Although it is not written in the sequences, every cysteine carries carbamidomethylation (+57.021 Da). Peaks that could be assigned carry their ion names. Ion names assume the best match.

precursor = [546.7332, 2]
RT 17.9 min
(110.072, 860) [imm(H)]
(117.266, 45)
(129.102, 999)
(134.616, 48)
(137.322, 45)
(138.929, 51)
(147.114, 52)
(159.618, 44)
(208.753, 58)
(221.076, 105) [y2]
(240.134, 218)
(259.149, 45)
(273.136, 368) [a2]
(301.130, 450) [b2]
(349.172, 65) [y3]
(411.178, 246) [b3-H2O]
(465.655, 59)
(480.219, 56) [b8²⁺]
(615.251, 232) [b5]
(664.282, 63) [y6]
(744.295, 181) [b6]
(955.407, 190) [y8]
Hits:
1) HYQGEEKSD	99%
PTMs: none; Molecular formula: C45H65N13O19; Calculated mass: 1091.4520 Da; Mass error: -0.1 ppm; Backbone bonds with an ion: 7 of 8; Species: Homo sapiens; Precursor neutral mass: 1091.452 Da

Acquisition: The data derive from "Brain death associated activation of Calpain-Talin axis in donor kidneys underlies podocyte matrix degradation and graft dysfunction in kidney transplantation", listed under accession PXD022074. Sampled organism(s): Homo sapiens. The sample: run type: fraction series; material: kidney cortex biopsy, pooled; fraction: gel slice 17. Enzyme used for proteolysis: trypsin. Data acquired on Q Exactive HF.